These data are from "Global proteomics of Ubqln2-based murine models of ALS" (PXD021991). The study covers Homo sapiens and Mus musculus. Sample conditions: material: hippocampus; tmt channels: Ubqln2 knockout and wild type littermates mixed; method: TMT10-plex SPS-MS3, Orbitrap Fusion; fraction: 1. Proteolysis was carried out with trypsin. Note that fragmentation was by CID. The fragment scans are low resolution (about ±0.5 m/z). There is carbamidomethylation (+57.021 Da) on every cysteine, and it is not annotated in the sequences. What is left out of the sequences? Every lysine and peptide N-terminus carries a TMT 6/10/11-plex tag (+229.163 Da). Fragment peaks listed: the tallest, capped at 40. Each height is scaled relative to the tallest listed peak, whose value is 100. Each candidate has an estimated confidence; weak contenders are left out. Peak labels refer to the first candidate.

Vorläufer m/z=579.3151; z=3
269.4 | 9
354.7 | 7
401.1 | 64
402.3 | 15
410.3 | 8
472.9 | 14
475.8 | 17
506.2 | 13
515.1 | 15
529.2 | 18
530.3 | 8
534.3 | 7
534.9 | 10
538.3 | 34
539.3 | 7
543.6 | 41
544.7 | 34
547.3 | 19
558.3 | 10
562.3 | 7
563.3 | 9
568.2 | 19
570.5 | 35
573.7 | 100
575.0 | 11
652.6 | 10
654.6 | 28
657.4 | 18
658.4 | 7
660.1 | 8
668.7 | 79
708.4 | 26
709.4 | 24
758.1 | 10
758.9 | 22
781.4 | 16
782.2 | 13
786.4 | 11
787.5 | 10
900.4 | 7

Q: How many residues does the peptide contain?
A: Residue count: 13.

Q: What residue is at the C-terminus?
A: Arginine, i.e. R.

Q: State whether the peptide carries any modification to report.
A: None to report.

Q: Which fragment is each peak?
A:
- y3, 401.1
- y4, 538.3
- y6, 708.4
- y6^2, 354.7
- y8^2, 475.8
- b3, 529.2
- b4, 657.4
- b5, 786.4
- b6, 900.4
- b7^2, 515.1
- b8^2, 543.6
- b10^2, 668.7
- b12^2, 781.4
- b8-H2O^2, 534.3
- precursor-H2O^3, 573.7
- b3 M+1, 530.3
- y4 M+1, 539.3
- b4 M+1, 658.4

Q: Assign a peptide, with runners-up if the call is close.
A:
  LSVQENQGLHPER - very strong, 99%

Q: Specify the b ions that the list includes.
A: b3, b4, b5, b6, b7, b8, b10 and b12.

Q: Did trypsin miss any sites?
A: No.